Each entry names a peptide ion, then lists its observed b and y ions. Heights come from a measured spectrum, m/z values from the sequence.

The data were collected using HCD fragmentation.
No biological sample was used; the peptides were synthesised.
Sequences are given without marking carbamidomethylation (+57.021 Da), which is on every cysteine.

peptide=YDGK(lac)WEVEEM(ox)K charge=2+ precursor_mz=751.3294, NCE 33
<pre>
moz: 147.113 ab: 3415 ion: y1
moz: 279.098 ab: 4135 ion: b2
moz: 294.148 ab: 3972 ion: y2
moz: 336.119 ab: 733 ion: b3
moz: 423.191 ab: 2710 ion: y3
moz: 536.235 ab: 1953 ion: b4
moz: 552.233 ab: 3430 ion: y4
moz: 651.302 ab: 3982 ion: y5
moz: 722.314 ab: 1722 ion: b5
moz: 780.344 ab: 4919 ion: y6
moz: 851.357 ab: 722 ion: b6
moz: 950.425 ab: 721 ion: b7
moz: 966.424 ab: 9999 ion: y7
moz: 1223.561 ab: 1514 ion: y9
moz: 1338.588 ab: 893 ion: y10
</pre>

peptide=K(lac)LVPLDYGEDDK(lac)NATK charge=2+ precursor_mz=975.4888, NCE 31
<pre>
moz: 147.113 ab: 604 ion: y1
moz: 248.160 ab: 347 ion: y2
moz: 314.207 ab: 9999 ion: b2
moz: 319.198 ab: 313 ion: y3
moz: 413.276 ab: 9750 ion: b3
moz: 433.241 ab: 784 ion: y4
moz: 510.329 ab: 205 ion: b4
moz: 606.773 ab: 40 ion: y10(2+)
moz: 633.357 ab: 808 ion: y5
moz: 720.828 ab: 277 ion: y12(2+)
moz: 738.440 ab: 29 ion: b6
moz: 748.384 ab: 1262 ion: y6
moz: 769.354 ab: 2759 ion: y13(2+)
moz: 818.889 ab: 1083 ion: y14(2+)
moz: 863.411 ab: 720 ion: y7
moz: 901.503 ab: 124 ion: b7
moz: 992.453 ab: 230 ion: y8
moz: 1049.475 ab: 2325 ion: y9
moz: 1087.567 ab: 71 ion: b9
moz: 1212.538 ab: 2389 ion: y10
moz: 1317.621 ab: 21 ion: b11
moz: 1327.565 ab: 1692 ion: y11
moz: 1440.649 ab: 787 ion: y12
moz: 1537.702 ab: 7148 ion: y13
moz: 1636.770 ab: 600 ion: y14
moz: 1749.854 ab: 160 ion: y15
</pre>

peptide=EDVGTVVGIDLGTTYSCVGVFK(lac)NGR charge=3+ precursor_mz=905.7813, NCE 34
<pre>
moz: 175.119 ab: 4680 ion: y1
moz: 232.140 ab: 668 ion: y2
moz: 245.077 ab: 1183 ion: b2
moz: 344.145 ab: 418 ion: b3
moz: 346.183 ab: 1671 ion: y3
moz: 347.188 ab: 488 ion: y5(2+)
moz: 546.299 ab: 1860 ion: y4
moz: 601.283 ab: 1390 ion: b6
moz: 693.368 ab: 4917 ion: y5
moz: 792.436 ab: 1489 ion: y6
moz: 849.458 ab: 9999 ion: y7
moz: 948.526 ab: 2176 ion: y8
moz: 1607.780 ab: 547 ion: b16
</pre>

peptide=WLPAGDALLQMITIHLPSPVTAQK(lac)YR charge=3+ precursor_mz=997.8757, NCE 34
<pre>
moz: 175.119 ab: 292 ion: y1
moz: 300.171 ab: 556 ion: b2
moz: 338.182 ab: 104 ion: y2
moz: 517.785 ab: 200 ion: y8(2+)
moz: 609.828 ab: 107 ion: y10(2+)
moz: 666.357 ab: 218 ion: y4
moz: 666.370 ab: 218 ion: y11(2+)
moz: 734.899 ab: 142 ion: y12(2+)
moz: 737.394 ab: 221 ion: y5
moz: 838.442 ab: 480 ion: y6
moz: 841.965 ab: 85 ion: y14(2+)
moz: 937.510 ab: 97 ion: y7
moz: 937.514 ab: 97 ion: b9
moz: 964.027 ab: 140 ion: y16(2+)
moz: 1028.056 ab: 189 ion: y17(2+)
moz: 1028.058 ab: 189 ion: b19(2+)
moz: 1034.563 ab: 898 ion: y8
moz: 1084.598 ab: 288 ion: y18(2+)
moz: 1121.595 ab: 391 ion: y9
moz: 1141.141 ab: 136 ion: y19(2+)
moz: 1176.659 ab: 228 ion: y20(2+)
moz: 1218.648 ab: 9999 ion: y10
moz: 1234.172 ab: 158 ion: y21(2+)
moz: 1262.683 ab: 236 ion: y22(2+)
moz: 1298.202 ab: 256 ion: y23(2+)
moz: 1331.732 ab: 1465 ion: y11
moz: 1346.728 ab: 683 ion: y24(2+)
moz: 1468.791 ab: 1734 ion: y12
moz: 1581.875 ab: 327 ion: y13
moz: 1682.922 ab: 605 ion: y14
moz: 1796.006 ab: 195 ion: y15
moz: 1927.047 ab: 121 ion: y16
</pre>

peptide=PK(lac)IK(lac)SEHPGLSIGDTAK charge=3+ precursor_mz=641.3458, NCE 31
<pre>
moz: 147.113 ab: 4951 ion: y1
moz: 218.150 ab: 3269 ion: y2
moz: 298.176 ab: 5039 ion: b2
moz: 319.198 ab: 3049 ion: y3
moz: 411.260 ab: 1877 ion: b3
moz: 414.229 ab: 91 ion: b6(2+)
moz: 434.225 ab: 524 ion: y4
moz: 479.764 ab: 9999 ion: y10(2+)
moz: 482.759 ab: 6074 ion: b7(2+)
moz: 491.246 ab: 2002 ion: y5
moz: 531.285 ab: 581 ion: b8(2+)
moz: 548.293 ab: 294 ion: y11(2+)
moz: 559.796 ab: 623 ion: b9(2+)
moz: 604.330 ab: 1482 ion: y6
moz: 611.376 ab: 1975 ion: b4
moz: 616.338 ab: 2109 ion: b10(2+)
moz: 656.331 ab: 1248 ion: y13(2+)
moz: 659.854 ab: 270 ion: b11(2+)
moz: 691.362 ab: 2483 ion: y7
moz: 698.408 ab: 616 ion: b5
moz: 716.396 ab: 679 ion: b12(2+)
moz: 744.906 ab: 216 ion: b13(2+)
moz: 756.389 ab: 2893 ion: y14(2+)
moz: 802.420 ab: 2447 ion: b14(2+)
moz: 804.446 ab: 1267 ion: y8
moz: 812.931 ab: 3322 ion: y15(2+)
moz: 827.451 ab: 2313 ion: b6
moz: 852.944 ab: 887 ion: b15(2+)
moz: 861.468 ab: 2802 ion: y9
moz: 888.462 ab: 194 ion: b16(2+)
moz: 912.989 ab: 1216 ion: y16(2+)
moz: 958.520 ab: 7670 ion: y10
moz: 964.510 ab: 3027 ion: b7
moz: 1311.654 ab: 593 ion: y13
moz: 1511.770 ab: 30 ion: y14
</pre>

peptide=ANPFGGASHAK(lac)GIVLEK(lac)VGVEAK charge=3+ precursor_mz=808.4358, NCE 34
<pre>
moz: 147.113 ab: 5029 ion: y1
moz: 186.087 ab: 6381 ion: b2
moz: 218.150 ab: 4480 ion: y2
moz: 283.140 ab: 1171 ion: b3
moz: 347.193 ab: 3601 ion: y3
moz: 430.208 ab: 550 ion: b4
moz: 446.261 ab: 1629 ion: y4
moz: 503.282 ab: 9999 ion: y5
moz: 602.351 ab: 6445 ion: y6
moz: 640.823 ab: 505 ion: b13(2+)
moz: 802.467 ab: 5449 ion: y7
moz: 861.493 ab: 799 ion: y15(2+)
moz: 905.009 ab: 737 ion: y16(2+)
moz: 931.509 ab: 5195 ion: y8
moz: 969.039 ab: 708 ion: y18(2+)
moz: 989.523 ab: 1809 ion: b19(2+)
moz: 997.549 ab: 5512 ion: y19(2+)
moz: 1044.594 ab: 8363 ion: y9
moz: 1071.084 ab: 3620 ion: y20(2+)
moz: 1119.610 ab: 2624 ion: y21(2+)
moz: 1143.662 ab: 5273 ion: y10
moz: 1167.554 ab: 898 ion: b12
moz: 1256.746 ab: 945 ion: y11
moz: 1280.638 ab: 1047 ion: b13
moz: 1313.767 ab: 4401 ion: y12
moz: 1492.791 ab: 435 ion: b15
moz: 1513.884 ab: 1651 ion: y13
moz: 1584.921 ab: 1219 ion: y14
moz: 1621.833 ab: 684 ion: b16
</pre>

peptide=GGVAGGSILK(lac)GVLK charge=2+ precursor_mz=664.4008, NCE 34
<pre>
moz: 115.050 ab: 172 ion: b2
moz: 147.113 ab: 1743 ion: y1
moz: 214.119 ab: 7446 ion: b3
moz: 260.197 ab: 2367 ion: y2
moz: 285.156 ab: 1211 ion: b4
moz: 342.177 ab: 345 ion: b5
moz: 359.265 ab: 358 ion: y3
moz: 399.199 ab: 190 ion: b6
moz: 416.287 ab: 4123 ion: y4
moz: 421.789 ab: 127 ion: y7(2+)
moz: 465.305 ab: 65 ion: y8(2+)
moz: 485.272 ab: 87 ion: b11(2+)
moz: 486.231 ab: 121 ion: b7
moz: 599.315 ab: 81 ion: b8
moz: 616.403 ab: 3750 ion: y5
moz: 712.399 ab: 117 ion: b9
moz: 729.487 ab: 4506 ion: y6
moz: 842.571 ab: 2019 ion: y7
moz: 912.515 ab: 96 ion: b10
moz: 929.603 ab: 1822 ion: y8
moz: 986.624 ab: 3232 ion: y9
moz: 1043.646 ab: 9999 ion: y10
moz: 1114.683 ab: 5024 ion: y11
moz: 1213.751 ab: 57 ion: y12
</pre>

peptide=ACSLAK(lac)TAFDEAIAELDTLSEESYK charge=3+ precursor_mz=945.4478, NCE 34
<pre>
moz: 147.113 ab: 1821 ion: y1
moz: 199.108 ab: 123 ion: y3(2+)
moz: 310.176 ab: 2165 ion: y2
moz: 397.208 ab: 4289 ion: y3
moz: 526.251 ab: 3503 ion: y4
moz: 536.246 ab: 392 ion: y9(2+)
moz: 633.787 ab: 201 ion: b11(2+)
moz: 655.293 ab: 2907 ion: y5
moz: 657.309 ab: 535 ion: y11(2+)
moz: 742.325 ab: 9999 ion: y6
moz: 749.370 ab: 166 ion: y13(2+)
moz: 804.392 ab: 115 ion: b7
moz: 849.409 ab: 81 ion: y15(2+)
moz: 855.409 ab: 3615 ion: y7
moz: 956.457 ab: 5356 ion: y8
moz: 1071.484 ab: 9569 ion: y9
moz: 1166.558 ab: 757 ion: y20(2+)
moz: 1184.568 ab: 5263 ion: y10
moz: 1313.611 ab: 4499 ion: y11
moz: 1384.648 ab: 5883 ion: y12
moz: 1497.732 ab: 1183 ion: y13
moz: 1568.769 ab: 287 ion: y14
moz: 1812.839 ab: 84 ion: y16
</pre>

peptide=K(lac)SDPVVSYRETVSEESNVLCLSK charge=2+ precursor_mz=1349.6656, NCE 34
<pre>
moz: 234.145 ab: 9799 ion: y2
moz: 288.155 ab: 9999 ion: b2
moz: 403.182 ab: 7450 ion: b3
moz: 599.304 ab: 5263 ion: b5
moz: 1433.727 ab: 6664 ion: b12
</pre>

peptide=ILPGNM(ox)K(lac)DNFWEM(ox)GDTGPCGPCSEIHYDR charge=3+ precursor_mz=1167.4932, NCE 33
<pre>
moz: 175.119 ab: 8481 ion: y1
moz: 227.175 ab: 2907 ion: b2
moz: 453.209 ab: 6074 ion: y3
moz: 590.268 ab: 9999 ion: y4
moz: 703.352 ab: 3088 ion: y5
moz: 919.427 ab: 3759 ion: y7
moz: 984.388 ab: 1659 ion: y17(2+)
moz: 1233.532 ab: 4262 ion: y10
</pre>

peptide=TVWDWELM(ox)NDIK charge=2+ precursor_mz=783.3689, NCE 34
<pre>
moz: 147.113 ab: 7372 ion: y1
moz: 201.123 ab: 9999 ion: b2
moz: 260.197 ab: 5073 ion: y2
moz: 489.267 ab: 5507 ion: y4
moz: 636.302 ab: 3320 ion: y5
moz: 749.386 ab: 3437 ion: y6
moz: 878.429 ab: 3454 ion: y7
moz: 1064.508 ab: 5624 ion: y8
moz: 1179.535 ab: 4707 ion: y9
</pre>

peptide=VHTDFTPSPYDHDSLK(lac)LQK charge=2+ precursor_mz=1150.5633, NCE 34
<pre>
moz: 147.113 ab: 592 ion: y1
moz: 237.135 ab: 9999 ion: b2
moz: 275.171 ab: 1098 ion: y2
moz: 338.182 ab: 2729 ion: b3
moz: 388.255 ab: 1328 ion: y3
moz: 453.209 ab: 2719 ion: b4
moz: 588.372 ab: 1545 ion: y4
moz: 600.278 ab: 1323 ion: b5
moz: 701.325 ab: 1916 ion: b6
moz: 788.488 ab: 1526 ion: y6
moz: 800.404 ab: 806 ion: y13(2+)
moz: 885.410 ab: 679 ion: b8
moz: 903.515 ab: 1144 ion: y7
moz: 1040.573 ab: 1725 ion: y8
moz: 1101.029 ab: 840 ion: y18(2+)
moz: 1155.600 ab: 782 ion: y9
moz: 1415.717 ab: 2247 ion: y11
moz: 1599.801 ab: 4624 ion: y13
moz: 1700.849 ab: 855 ion: y14
moz: 1712.755 ab: 789 ion: b15
</pre>

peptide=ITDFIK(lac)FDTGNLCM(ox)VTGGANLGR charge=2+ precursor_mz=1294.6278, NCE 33
<pre>
moz: 175.119 ab: 4782 ion: y1
moz: 215.139 ab: 3752 ion: b2
moz: 232.140 ab: 3886 ion: y2
moz: 330.166 ab: 8691 ion: b3
moz: 345.224 ab: 1246 ion: y3
moz: 459.267 ab: 3037 ion: y4
moz: 477.234 ab: 8573 ion: b4
moz: 587.326 ab: 1748 ion: y6
moz: 590.318 ab: 3008 ion: b5
moz: 644.347 ab: 9999 ion: y7
moz: 745.395 ab: 9330 ion: y8
moz: 844.464 ab: 2457 ion: y9
moz: 991.499 ab: 2335 ion: y10
</pre>

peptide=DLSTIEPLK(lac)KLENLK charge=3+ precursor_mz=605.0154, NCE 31
<pre>
moz: 147.113 ab: 4565 ion: y1
moz: 229.118 ab: 6723 ion: b2
moz: 260.197 ab: 1274 ion: y2
moz: 316.150 ab: 1523 ion: b3
moz: 372.734 ab: 274 ion: y6(2+)
moz: 374.240 ab: 1478 ion: y3
moz: 417.198 ab: 554 ion: b4
moz: 472.792 ab: 552 ion: y7(2+)
moz: 529.334 ab: 1000 ion: y8(2+)
moz: 577.861 ab: 9999 ion: y9(2+)
moz: 616.366 ab: 998 ion: y5
moz: 642.382 ab: 840 ion: y10(2+)
moz: 698.924 ab: 2925 ion: y11(2+)
moz: 744.461 ab: 3010 ion: y6
moz: 749.448 ab: 2856 ion: y12(2+)
moz: 756.377 ab: 285 ion: b7
moz: 792.964 ab: 5244 ion: y13(2+)
moz: 849.506 ab: 319 ion: y14(2+)
moz: 869.461 ab: 450 ion: b8
moz: 944.578 ab: 870 ion: y7
moz: 1057.662 ab: 124 ion: y8
moz: 1154.714 ab: 3728 ion: y9
moz: 1283.757 ab: 1304 ion: y10
moz: 1439.799 ab: 137 ion: b12
</pre>